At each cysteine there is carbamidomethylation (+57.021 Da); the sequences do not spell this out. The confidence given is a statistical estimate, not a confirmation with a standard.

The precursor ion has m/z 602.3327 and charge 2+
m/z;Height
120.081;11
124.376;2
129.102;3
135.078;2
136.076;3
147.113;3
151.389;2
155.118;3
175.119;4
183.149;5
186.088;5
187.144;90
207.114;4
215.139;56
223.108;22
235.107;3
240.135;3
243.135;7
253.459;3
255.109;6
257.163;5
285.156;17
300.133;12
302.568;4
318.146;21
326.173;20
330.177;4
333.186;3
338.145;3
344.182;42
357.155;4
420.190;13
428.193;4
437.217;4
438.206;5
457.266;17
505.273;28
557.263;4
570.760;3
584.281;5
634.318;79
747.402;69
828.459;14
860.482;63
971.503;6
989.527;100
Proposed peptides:
* TLELIEATSAR - 99%
Modifications: none
Formula: C51H90N14O19
Calculated monoisotopic mass: 1202.6507 Da
Precursor mass error: +0.1 ppm
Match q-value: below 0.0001
Protein match: DNA ligase (LOC113494405, A0A7E5VJR0)
Protein positions: 268-278
Precursor neutral mass: 1202.651 Da
Order not shown by the fragments: T1-L2, A7-T8, S9-A10
Peak annotations: 175.119 y1 | 333.186 y3 | 505.273 y5 | 634.318 y6 | 747.402 y7 | 860.482 y8 | 989.527 y9 | 215.139 b2 | 344.182 b3 | 457.266 b4 | 326.173 b3-H2O | 187.144 a2 | 243.135 internal-LE

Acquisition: The study's record names Spodoptera frugiperda and Trichoplusia ni. Recorded for this sample: strain: High Five; material: cells; extract: tryptic peptides, high pH reversed-phase prefractionated; method: MaxQuant Andromeda peak list, HCD FTMS. The protease used was trypsin. Charge deconvolution was applied to those fragments whose charge was readable.